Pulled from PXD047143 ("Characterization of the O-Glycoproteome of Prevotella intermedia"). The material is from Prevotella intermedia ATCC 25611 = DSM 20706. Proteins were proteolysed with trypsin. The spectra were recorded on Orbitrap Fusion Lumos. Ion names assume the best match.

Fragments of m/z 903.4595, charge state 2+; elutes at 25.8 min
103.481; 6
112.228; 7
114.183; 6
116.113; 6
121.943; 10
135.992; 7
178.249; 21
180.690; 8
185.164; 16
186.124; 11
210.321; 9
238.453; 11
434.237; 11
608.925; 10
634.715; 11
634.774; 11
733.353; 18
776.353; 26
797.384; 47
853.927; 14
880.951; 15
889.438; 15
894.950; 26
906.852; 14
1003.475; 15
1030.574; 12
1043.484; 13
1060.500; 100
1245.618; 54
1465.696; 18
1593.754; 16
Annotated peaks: y6 = 776.35; y7 = 889.44; y8 = 1003.48; y9 = 1060.50; y10 = 1245.62; y12 = 1465.70; y12++ = 733.35; y14 = 1593.75; y14++ = 797.38; y15++ = 853.93; b10 = 1030.57; y9-NH3 = 1043.48; a2 = 185.16; p-NH3++ = 894.95
Assignment: VLGAGYK(cam)GNLSEEQQR
Chance of being right: 90%
Chemical formula: C76H124N24O27
Calculated mass: 1804.9068 Da
Precursor mass error: -1.3 ppm
Share of listed intensity explained: 69%
Backbone bonds with an ion: 8 of 15
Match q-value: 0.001
Measured neutral mass: 1804.904 Da